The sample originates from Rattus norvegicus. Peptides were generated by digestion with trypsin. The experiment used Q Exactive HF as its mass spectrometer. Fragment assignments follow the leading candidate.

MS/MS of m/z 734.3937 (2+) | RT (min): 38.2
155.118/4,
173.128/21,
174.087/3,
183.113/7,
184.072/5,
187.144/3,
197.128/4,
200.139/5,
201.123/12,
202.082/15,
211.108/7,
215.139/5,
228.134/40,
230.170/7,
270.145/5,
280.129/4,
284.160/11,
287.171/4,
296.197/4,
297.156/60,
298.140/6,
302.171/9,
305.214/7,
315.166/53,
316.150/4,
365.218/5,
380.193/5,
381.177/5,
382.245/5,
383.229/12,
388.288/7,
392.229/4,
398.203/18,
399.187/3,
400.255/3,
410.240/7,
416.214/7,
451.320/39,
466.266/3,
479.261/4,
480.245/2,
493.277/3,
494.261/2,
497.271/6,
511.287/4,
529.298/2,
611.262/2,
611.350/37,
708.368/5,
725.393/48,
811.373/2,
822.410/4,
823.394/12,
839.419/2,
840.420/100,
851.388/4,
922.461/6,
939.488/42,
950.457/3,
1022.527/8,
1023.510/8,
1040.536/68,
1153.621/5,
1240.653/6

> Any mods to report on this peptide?
Yes, list carbamidomethylation on C9 and a TMTpro tag on K10.

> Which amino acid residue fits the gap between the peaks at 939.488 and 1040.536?
Gap 101.048: threonine (T), residue mass 101.048.

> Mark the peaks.
- 840.420: y4
- 1040.536: y6
- 297.156: b3-H2O
- 315.166: b3
- 725.393: y3
- 939.488: y5
- 228.134: b2
- 451.320: y1
- 611.350: y2
- 173.128: internal SI-CO
- 202.082: internal NS
- 201.123: internal SI
- 823.394: y4-NH3
- 284.160: internal SIT-H2O
- 302.171: internal SIT
- 1022.527: y6-H2O
- 1023.510: y6-NH3
- 183.113: internal SI-H2O
- 211.108: b2-NH3
- 410.240: b4-H2O
- 305.214: tag ion
- 416.214: internal NSIT
- 1240.653: y8
- 298.140: b3-NH3
- 922.461: y5-NH3
- 1153.621: y7
- 184.072: internal NS-H2O
- 215.139: internal IT
- 708.368: y3-NH3
- 200.139: a2
- 822.410: y4-H2O
- 511.287: b5-H2O
- 287.171: a3
- 316.150: internal TVD
- 197.128: internal IT-H2O
- 174.087: internal NS-CO
- 187.144: internal IT-CO
- 839.419: b8-H2O
- 529.298: b5

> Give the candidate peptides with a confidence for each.
INSITVDNC[Carbamidomethyl]K[TMTpro] - very strong, 99%

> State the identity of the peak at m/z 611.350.
m/z 611.350 represents y2, namely the last 2 residues (CK), charge 1+.